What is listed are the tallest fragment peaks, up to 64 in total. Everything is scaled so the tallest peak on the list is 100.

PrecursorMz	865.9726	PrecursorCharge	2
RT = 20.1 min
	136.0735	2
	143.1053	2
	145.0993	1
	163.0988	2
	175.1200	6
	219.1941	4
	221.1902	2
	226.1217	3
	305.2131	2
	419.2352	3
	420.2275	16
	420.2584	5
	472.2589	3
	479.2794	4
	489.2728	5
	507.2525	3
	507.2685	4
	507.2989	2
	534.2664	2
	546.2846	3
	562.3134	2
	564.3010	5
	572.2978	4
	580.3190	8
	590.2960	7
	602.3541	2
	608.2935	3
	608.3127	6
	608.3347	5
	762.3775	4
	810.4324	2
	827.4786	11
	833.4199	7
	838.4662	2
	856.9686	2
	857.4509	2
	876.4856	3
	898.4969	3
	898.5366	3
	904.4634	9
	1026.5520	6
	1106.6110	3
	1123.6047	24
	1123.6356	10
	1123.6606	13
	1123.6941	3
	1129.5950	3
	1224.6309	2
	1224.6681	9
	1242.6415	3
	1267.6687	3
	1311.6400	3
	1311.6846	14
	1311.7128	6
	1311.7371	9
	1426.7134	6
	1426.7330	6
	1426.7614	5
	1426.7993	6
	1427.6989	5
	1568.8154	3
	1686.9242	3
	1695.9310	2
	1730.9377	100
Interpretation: [iTRAQ8plex]-DSTPGAAPQIQSVR
Conf.: confident
Theoretical neutral mass: 1729.9266 Da
Precursor error: +2.4 ppm
Intensity explained: 32%
Backbone bonds with an ion: 10 of 13
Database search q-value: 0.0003
Organism: Felis catus
Observed mass: 1729.931 Da
Annotation: 827.4786 -> y7, 1123.6356 -> y11, 904.4634 -> b7, 1224.6681 -> y12, 580.3190 -> a3, 590.2960 -> b3-18, 833.4199 -> b6, 608.3127 -> b3, 1311.7128 -> y13, 175.1200 -> y1, 1026.5520 -> y10, 489.2728 -> y4, 507.2685 -> b2, 479.2794 -> a2, 762.3775 -> b5, 472.2589 -> y4-17, 898.4969 -> y8, 1106.6110 -> y11-17, 1242.6415 -> b10, 1129.5950 -> b9, 1224.6309 -> b10-18, 602.3541 -> y5, 810.4324 -> y7-17, 857.4509 -> parent-17(2+), 856.9686 -> parent-18(2+), 562.3134 -> y11(2+), 305.2131 -> tag ion

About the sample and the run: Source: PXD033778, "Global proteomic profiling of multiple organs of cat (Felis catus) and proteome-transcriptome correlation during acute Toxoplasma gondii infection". Origin (species): Felis catus. Enzyme used for proteolysis: trypsin. Source instrument: TripleTOF 5600.